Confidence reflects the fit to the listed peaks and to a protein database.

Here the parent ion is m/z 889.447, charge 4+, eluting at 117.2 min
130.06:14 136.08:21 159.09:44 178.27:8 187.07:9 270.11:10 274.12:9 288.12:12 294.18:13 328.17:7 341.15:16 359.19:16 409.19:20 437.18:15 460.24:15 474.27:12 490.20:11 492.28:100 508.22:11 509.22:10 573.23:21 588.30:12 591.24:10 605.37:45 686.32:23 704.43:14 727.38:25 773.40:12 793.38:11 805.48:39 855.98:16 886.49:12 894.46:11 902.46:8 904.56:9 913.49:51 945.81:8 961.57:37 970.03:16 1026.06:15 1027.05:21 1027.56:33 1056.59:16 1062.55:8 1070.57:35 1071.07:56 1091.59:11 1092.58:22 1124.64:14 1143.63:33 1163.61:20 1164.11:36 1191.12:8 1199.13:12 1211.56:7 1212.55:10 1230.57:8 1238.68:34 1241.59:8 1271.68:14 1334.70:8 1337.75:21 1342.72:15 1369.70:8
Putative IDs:
- GETAMTINGPWAWSNIDTSK(+57.02)VNYGVTVLPTFK | 0.70
- other | 0.30
Interpreted peaks:
mz,ion
294.18,y2
492.28,y4
605.37,y5
704.43,y6
805.48,y7
904.56,y8
961.57,y9
1124.64,y10
1238.68,y11
1337.75,y12
855.98,y15++
913.49,y16++
970.03,y17++
1027.05,y18++
1070.57,y19++
1163.61,y20++
1199.13,y21++
187.07,b2
288.12,b3
490.20,b5
591.24,b6
474.27,y4-H2O
270.11,b3-H2O
341.15,b4-H2O
573.23,b6-H2O
686.32,b7-H2O
1211.56,b12-H2O
1212.55,b12-NH3
274.12,int(WS)
136.08,imm Y
159.09,imm W
1027.56,y18++ iso1
1071.07,y19++ iso1
1164.11,y20++ iso1

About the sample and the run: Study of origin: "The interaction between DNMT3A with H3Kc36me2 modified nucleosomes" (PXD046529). Organism: Homo sapiens. Conditions of this sample: material: recombinant DNMT3A1 (1-427) in complex with H3Kc36me2 nucleosomes; treatment: EDC/sulfo-NHS cross-linking; extract: gel bands above DNMT3A1 1-427, tryptic digest. Protease: trypsin. MS instrument: Orbitrap Fusion Lumos.